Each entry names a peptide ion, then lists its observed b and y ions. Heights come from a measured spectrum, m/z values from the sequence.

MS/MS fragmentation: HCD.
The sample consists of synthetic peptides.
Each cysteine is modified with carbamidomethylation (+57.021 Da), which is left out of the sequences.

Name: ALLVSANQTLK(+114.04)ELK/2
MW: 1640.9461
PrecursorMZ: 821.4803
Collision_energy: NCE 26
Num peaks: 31
147.113 8 y1
185.128 23 b2
260.197 7 y2
298.213 68 b3
389.239 12 y3
397.281 20 b4
484.313 5 b5
544.309 3 y8++
555.350 4 b6
579.828 3 y9++
623.344 14 y10++
631.377 14 y4
669.393 2 b7
672.878 29 y11++
691.886 2 b12++
729.420 28 y12++
744.461 7 y5
785.962 2 y13++
797.452 4 b8
845.509 16 y6
898.499 3 b9
973.568 12 y7
1011.583 2 b10
1087.611 32 y8
1158.648 30 y9
1245.680 100 y10
1253.721 4 b11
1344.748 26 y11
1382.764 3 b12
1457.832 5 y12
1495.848 4 b13

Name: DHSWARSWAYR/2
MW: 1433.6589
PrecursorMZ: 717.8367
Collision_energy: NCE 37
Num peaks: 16
175.119 54 y1
253.093 59 b2
338.182 4 y2
340.125 18 b3
409.219 4 y3
455.238 2 y7++
548.278 5 y8++
549.249 3 b9++
591.794 4 y9++
595.299 5 y4
660.323 100 y10++
682.331 12 y5
753.343 3 b6
909.469 2 y7
1097.491 4 b9
1260.554 3 b10

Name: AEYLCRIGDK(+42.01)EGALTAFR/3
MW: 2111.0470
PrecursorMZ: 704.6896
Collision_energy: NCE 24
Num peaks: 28
175.119 6 y1
201.087 26 b2
322.187 3 y2
364.150 19 b3
393.224 8 y3
477.234 2 b4
494.272 20 y4
517.785 2 y9++
603.809 6 y11++
607.356 17 y5
624.806 13 b10++
660.351 9 y12++
678.393 10 y6
689.327 19 b11++
717.838 9 b12++
735.415 43 y7
738.402 20 y13++
753.356 9 b13++
793.366 6 b6
809.898 3 b14++
818.417 76 y14++
864.457 17 y8
874.959 57 y15++
906.450 10 b7
956.491 100 y16++
963.472 6 b8
1034.563 3 y9
1078.499 3 b9

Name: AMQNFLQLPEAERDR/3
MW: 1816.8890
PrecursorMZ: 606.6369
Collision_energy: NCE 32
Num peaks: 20
175.119 42 y1
203.085 18 b2
290.146 2 y2
323.667 4 y5++
331.143 9 b3
436.715 37 y7++
445.186 4 b4
446.247 3 y3
493.257 32 y8++
557.286 46 y9++
592.255 6 b5
613.828 89 y10++
646.327 5 y5
687.362 60 y11++
744.384 100 y12++
808.413 73 y13++
872.422 14 y7
873.933 2 y14++
985.506 2 y8
1113.565 3 y9

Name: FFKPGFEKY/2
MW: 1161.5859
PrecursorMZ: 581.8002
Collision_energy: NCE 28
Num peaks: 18
182.081 8 y1
295.144 14 b2
310.176 16 y2
370.684 2 y6++
423.239 3 b3
434.732 17 y7++
439.219 4 y3
491.263 4 b8++
508.266 5 y8++
520.292 1 b4
586.287 2 y4
643.309 6 y5
724.382 4 b6
740.361 100 y6
853.424 12 b7
868.456 35 y7
981.519 3 b8
1015.525 7 y8

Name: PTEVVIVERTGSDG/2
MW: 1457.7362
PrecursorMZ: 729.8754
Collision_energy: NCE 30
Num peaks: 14
199.108 30 b2
328.150 59 b3
427.219 75 b4
467.235 6 y9++
526.287 43 b5
592.269 7 y6
639.371 15 b6
721.311 28 y7
820.380 56 y8
933.464 100 y9
1032.532 81 y10
1131.600 30 y11
1260.643 23 y12
1361.691 15 y13

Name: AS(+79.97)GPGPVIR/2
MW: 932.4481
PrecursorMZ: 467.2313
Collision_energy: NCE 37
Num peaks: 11
175.119 20 y1
239.043 2 b2
242.666 20 y4++
271.176 6 y5++
288.203 10 y2
319.703 59 y6++
387.271 6 y3
484.324 82 y4
541.346 100 y5
638.398 44 y6
695.420 11 y7

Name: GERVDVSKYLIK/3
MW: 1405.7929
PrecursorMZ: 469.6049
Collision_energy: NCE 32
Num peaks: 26
147.113 37 y1
187.071 3 b2
260.197 17 y2
279.138 6 b5++
332.723 4 y5++
343.172 7 b3
372.188 2 b7++
373.281 9 y3
376.239 10 y6++
425.773 13 y7++
436.235 4 b8++
442.241 4 b4
517.767 25 b9++
536.344 30 y4
557.268 100 b5
574.309 28 b10++
610.872 1 y10++
630.851 3 b11++
656.336 27 b6
664.439 12 y5
743.368 24 b7
751.471 19 y6
850.540 1 y7
871.463 13 b8
1034.526 2 b9
1147.611 2 b10

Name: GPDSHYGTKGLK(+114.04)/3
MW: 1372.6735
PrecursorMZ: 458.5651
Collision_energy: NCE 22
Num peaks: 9
155.081 15 b2
261.156 15 y1
270.108 8 b3
494.199 8 b5
509.277 8 y8++
552.793 15 y9++
557.270 23 b11++
610.307 100 y10++
658.833 38 y11++

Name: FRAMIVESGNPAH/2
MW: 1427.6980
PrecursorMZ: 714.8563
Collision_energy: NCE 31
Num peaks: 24
156.077 100 y1
227.114 5 y2
304.177 3 b2
324.167 41 y3
424.228 1 b7++
438.210 2 y4
495.231 3 y5
506.254 2 b4
553.277 7 b10++
582.263 7 y6
601.803 4 b11++
619.338 5 b5
637.322 1 b12++
711.306 4 y7
718.407 8 b6
810.374 5 y8
847.449 14 b7
923.458 2 y9
934.482 3 b8
991.503 7 b9
1105.546 56 b10
1125.536 3 y11
1202.599 2 b11
1273.636 51 b12

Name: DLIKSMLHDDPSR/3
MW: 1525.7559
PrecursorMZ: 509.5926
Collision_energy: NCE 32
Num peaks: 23
175.119 17 y1
229.118 35 b2
342.202 3 b3
359.204 100 y3
363.662 28 y6++
420.204 7 y7++
469.760 3 b8++
474.231 17 y4
485.724 5 y8++
527.273 6 b9++
529.240 39 y9++
557.329 2 b5
584.787 18 b10++
589.258 33 y5
593.288 60 y10++
649.830 25 y11++
688.370 8 b6
706.372 2 y12++
726.317 24 y6
801.454 6 b7
839.401 8 y7
970.441 4 y8
1057.473 9 y9